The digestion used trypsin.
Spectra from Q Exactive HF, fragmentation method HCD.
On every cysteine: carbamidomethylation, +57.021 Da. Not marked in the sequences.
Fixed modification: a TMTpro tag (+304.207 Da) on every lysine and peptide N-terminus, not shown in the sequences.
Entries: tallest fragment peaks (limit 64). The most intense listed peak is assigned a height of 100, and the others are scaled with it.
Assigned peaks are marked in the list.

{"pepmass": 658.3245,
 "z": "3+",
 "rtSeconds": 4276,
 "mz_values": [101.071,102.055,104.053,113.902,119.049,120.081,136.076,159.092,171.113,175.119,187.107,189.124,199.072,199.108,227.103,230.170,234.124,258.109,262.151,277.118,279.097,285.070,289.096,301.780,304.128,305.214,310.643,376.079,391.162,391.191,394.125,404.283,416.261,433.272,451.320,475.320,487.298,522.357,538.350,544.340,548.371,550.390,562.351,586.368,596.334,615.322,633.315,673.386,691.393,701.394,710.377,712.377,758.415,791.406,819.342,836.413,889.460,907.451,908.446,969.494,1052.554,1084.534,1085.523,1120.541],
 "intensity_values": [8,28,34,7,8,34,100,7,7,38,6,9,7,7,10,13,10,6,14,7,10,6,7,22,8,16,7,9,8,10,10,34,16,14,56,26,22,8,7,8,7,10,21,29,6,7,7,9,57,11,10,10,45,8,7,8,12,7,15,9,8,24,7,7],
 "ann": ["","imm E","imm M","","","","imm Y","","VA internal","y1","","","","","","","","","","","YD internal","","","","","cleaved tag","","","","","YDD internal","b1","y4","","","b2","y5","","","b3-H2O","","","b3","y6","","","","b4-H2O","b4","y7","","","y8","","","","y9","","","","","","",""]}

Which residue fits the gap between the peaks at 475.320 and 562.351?
Peak-to-peak difference 87.031; matches serine (S), residue mass 87.032.

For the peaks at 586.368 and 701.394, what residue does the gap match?
gap=115.026; residue=aspartate (D); residue mass=115.027

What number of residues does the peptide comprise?
It contains 16 residues.

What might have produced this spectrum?
VASEYDDMGDVAAGLR 0.99